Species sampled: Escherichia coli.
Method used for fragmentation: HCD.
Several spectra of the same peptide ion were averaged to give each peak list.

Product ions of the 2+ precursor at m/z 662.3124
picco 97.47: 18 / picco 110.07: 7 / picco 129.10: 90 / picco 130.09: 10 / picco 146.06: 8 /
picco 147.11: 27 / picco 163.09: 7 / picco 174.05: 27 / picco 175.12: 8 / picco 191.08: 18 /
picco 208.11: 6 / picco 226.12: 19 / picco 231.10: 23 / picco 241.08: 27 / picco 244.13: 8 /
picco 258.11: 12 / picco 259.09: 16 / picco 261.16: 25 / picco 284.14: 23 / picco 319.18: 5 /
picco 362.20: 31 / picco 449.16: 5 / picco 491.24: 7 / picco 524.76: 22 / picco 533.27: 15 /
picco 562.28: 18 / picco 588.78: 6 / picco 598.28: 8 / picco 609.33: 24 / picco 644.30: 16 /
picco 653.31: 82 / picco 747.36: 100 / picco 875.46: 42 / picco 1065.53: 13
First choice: EEW(kyn)KGQAETNK (0.99)
Modifications: oxidation to kynurenine on W3; Molecular formula: C55H86N16O22; Calculated mass: 1322.6103 Da; Order taken from the database: G5-Q6
Explained peaks: 747.36 (y(7)), 129.10 (y(1)-18), 653.31 (p-18^2), 875.46 (y(8)), 362.20 (y(3)), 241.08 (b(2)-18), 147.11 (y(1)), 261.16 (y(2)), 231.10 (a(2)), 524.76 (y(9)-17^2), 562.28 (y(5)), 259.09 (b(2)), 533.27 (y(9)^2), 1065.53 (y(9)), 130.09 (y(1)-17), 244.13 (y(2)-17), 491.24 (y(4)), 588.78 (y(10)-18^2), 449.16 (b(3)), 319.18 (internal W(kyn)K)